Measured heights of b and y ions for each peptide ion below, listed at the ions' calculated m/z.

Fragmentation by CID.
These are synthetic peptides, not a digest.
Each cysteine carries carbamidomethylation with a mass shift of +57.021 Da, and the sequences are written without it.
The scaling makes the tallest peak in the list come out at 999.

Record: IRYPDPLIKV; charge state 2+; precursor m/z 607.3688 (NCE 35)
[
246.181|100 y2
270.192|20 b2
359.265|30 y3
428.240|40 b7 2+
433.256|20 b3
472.349|40 y4
484.782|40 b8 2+
548.829|40 b9 2+
550.827|10 y9 2+
569.402|849 y5
645.336|999 b5
742.388|20 b6
855.472|150 b7
944.545|20 y8
968.556|460 b8
]

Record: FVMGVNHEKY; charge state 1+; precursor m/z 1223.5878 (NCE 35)
[
534.274|10 b5
576.278|100 y4
648.317|40 b6
690.321|130 y5
785.376|360 b7
789.389|30 y6
846.410|120 y7
914.419|999 b8
977.451|240 y8
1042.514|949 b9
1076.519|20 y9
]

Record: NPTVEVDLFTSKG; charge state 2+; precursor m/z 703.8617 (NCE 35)
[
212.103|40 b2
291.166|50 y3
313.151|50 b3
326.687|10 y6 2+
392.214|150 y4
412.219|70 b4
498.256|30 y9 2+
539.282|200 y5
541.262|130 b5
547.790|30 y10 2+
598.314|100 y11 2+
640.330|170 b6
646.840|460 y12 2+
652.366|170 y6
666.346|240 b12 2+
755.357|120 b7
767.393|260 y7
866.462|320 y8
868.441|130 b8
995.504|999 y9
1015.509|160 b9
1094.573|370 y10
1116.557|130 b10
1195.620|120 y11
1203.589|70 b11
]

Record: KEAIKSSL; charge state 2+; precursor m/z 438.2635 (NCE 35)
[
132.102|20 y1
219.134|100 y2
258.145|100 b2
285.684|20 b5 2+
306.166|70 y3
309.695|10 y6 2+
329.182|60 b3
372.716|150 b7 2+
374.216|50 y7 2+
434.261|30 y4
442.266|60 b4
547.345|130 y5
570.361|170 b5
618.382|609 y6
657.393|40 b6
744.425|20 b7
747.425|999 y7
]